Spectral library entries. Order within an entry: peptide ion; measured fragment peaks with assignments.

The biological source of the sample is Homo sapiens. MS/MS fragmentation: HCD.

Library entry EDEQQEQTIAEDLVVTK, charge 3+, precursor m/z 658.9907
{998.458, 21}
{988.399, 7} b8
{987.569, 20} y9
{970.388, 20} b8-H2O
{953.362, 7}
{952.365, 6}
{927.352, 5}
{885.363, 23}
{876.489, 8}
{874.491, 100} y8
{803.455, 43} y7
{785.444, 6} y7-H2O
{742.264, 7} b6-NH3
{741.273, 18} b6-H2O
{733.369, 6}
{674.412, 41} y6
{630.361, 15}
{630.243, 9} b5
{627.335, 8}
{619.277, 4}
{613.222, 5}
{612.229, 18} b5-H2O
{595.199, 5}
{580.239, 7}
{559.384, 19} y5
{528.271, 19}
{501.202, 6}
{497.205, 5}
{484.168, 21} b4-H2O
{483.249, 5}
{476.688, 5}
{466.161, 6}
{452.185, 6}
{451.198, 4}
{448.148, 14}
{446.298, 22} y4
{440.476, 4}
{439.224, 6}
{433.221, 4}
{430.280, 9}
{429.196, 7}
{408.226, 4}
{391.197, 6}
{386.167, 6} int(EQQ)
{373.134, 4} int(DEQ)
{369.143, 6}
{368.158, 15} int(EQQ-H2O)
{363.653, 4}
{356.110, 26} b3-H2O
{355.128, 5} int(DEQ-H2O)
{351.132, 6}
{347.231, 54} y3
{341.148, 7}
{340.150, 5}
{338.100, 4}
{337.116, 6}
{329.224, 4} y3-H2O
{328.188, 14} int(DLV)
{328.115, 6}
{323.136, 15}
{320.136, 14}
{316.115, 23} int(AED)
{315.552, 5}
{315.041, 8}
{302.129, 5}
{301.053, 4}
{284.009, 5}
{258.110, 26} int(EQ)
{257.125, 4} int(QQ)
{248.161, 42} y2
{245.078, 25} b2
{241.083, 15}
{240.099, 54} int(EQ-H2O)
{239.114, 4}
{230.151, 5} y2-H2O
{229.120, 8} int(DL)
{227.067, 38} b2-H2O
{223.072, 5}
{217.083, 5} a2
{215.140, 4} y4-NH3++
{213.089, 6}
{212.104, 21}
{209.057, 7}
{201.124, 6} int(VT)
{201.088, 7} int(AE)
{199.072, 19}
{195.077, 6}
{187.145, 18}
{181.061, 26}
{175.120, 8}
{173.093, 6} int(AE-CO)
{167.082, 6}
{155.082, 7}
{147.114, 21} y1
{136.076, 5}
{130.087, 15} y1-NH3
{130.051, 7}
{129.103, 27} y1-H2O
{129.067, 22}
{110.072, 17}
Estimated confidence: high

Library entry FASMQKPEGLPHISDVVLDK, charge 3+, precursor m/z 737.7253
{1835.742, 6}
{1518.820, 7} y14
{1485.547, 7}
{1349.705, 6}
{1192.913, 7}
{1146.601, 9}
{1145.616, 13}
{1144.611, 10}
{1136.628, 12}
{1122.619, 35} y10
{1103.508, 12}
{1089.540, 47} b10
{1071.517, 10}
{1032.529, 16}
{1029.597, 7}
{1025.570, 20} y9
{1004.421, 11}
{996.626, 9}
{995.634, 9}
{976.525, 7}
{961.489, 15}
{924.588, 20}
{901.419, 7} b8-H2O
{888.506, 47} y8
{872.450, 10}
{871.432, 11}
{823.957, 7} y15++
{820.395, 10}
{802.472, 6}
{801.456, 11}
{775.420, 57} y7
{760.418, 8}
{759.906, 10} y14++
{706.080, 7}
{693.338, 15} b6
{688.393, 8} y6
{653.363, 6}
{649.326, 6}
{644.385, 7}
{631.357, 6}
{601.363, 7}
{593.316, 10}
{573.360, 21} y5
{565.244, 19} b5
{561.815, 11} y10++
{525.302, 13}
{521.488, 7}
{514.292, 6}
{500.320, 8}
{476.205, 7}
{474.293, 13} y4
{437.185, 8} b4
{429.091, 10}
{419.176, 9} b4-H2O
{418.173, 7} int(ASMQ)
{409.190, 8} a4
{401.204, 10} int(SDVV)
{397.208, 13} int(PEGL)
{375.224, 42} y3
{369.210, 12}
{363.427, 6}
{361.187, 7}
{348.204, 7} int(LPH)
{347.138, 13} int(SMQ)
{329.182, 9}
{325.693, 8}
{306.145, 51} b3
{301.187, 11}
{288.202, 7}
{288.134, 21} b3-H2O
{287.171, 19}
{286.140, 10}
{262.140, 72} y2
{260.106, 19} int(MQ)
{257.160, 11} int(QK)
{244.166, 10}
{240.135, 25}
{239.151, 21}
{235.119, 31} int(PH)
{227.102, 7} int(PE)
{226.119, 10}
{219.113, 47} b2
{219.080, 13} int(SM)
{216.099, 8}
{207.124, 18} int(PH-CO)
{204.135, 6}
{201.123, 13} int(IS)
{191.118, 60} a2
{191.085, 12} int(SM-CO)
{175.119, 14}
{173.128, 10} int(IS-CO)
{166.766, 9}
{147.113, 63} y1
{136.076, 12}
{130.086, 26} y1-NH3
{129.102, 83} y1-H2O
{120.081, 100} immonium F
{110.071, 15} immonium H
{104.053, 10} immonium M
{101.071, 7} immonium Q
Estimated confidence: high